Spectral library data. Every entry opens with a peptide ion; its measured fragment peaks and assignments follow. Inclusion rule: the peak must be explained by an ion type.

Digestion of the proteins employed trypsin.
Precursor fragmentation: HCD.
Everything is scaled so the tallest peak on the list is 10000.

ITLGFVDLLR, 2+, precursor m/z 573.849
```
819.475: 10000 y7
932.560: 7549 y8
187.145: 6602 a2
120.081: 5923 Imm-F
175.119: 3689 y1
215.140: 3569 b2
1033.612: 3274 y9
197.129: 3015 b2-18
615.386: 2455 y5
762.456: 2365 y6
401.287: 2334 y3
516.315: 1624 y4
143.119: 892 int LG-28
272.163: 711 int TLG
171.113: 619 int LG
205.098: 613 int GF
318.184: 568 int LGF
310.212: 567 b3-18
158.092: 545 y1-17
199.181: 373 int LL-28
288.204: 367 y2
271.179: 324 y2-17
177.104: 323 int GF-28
112.088: 322 Imm-R-17
227.175: 304 int LL
```
Probability: 0.99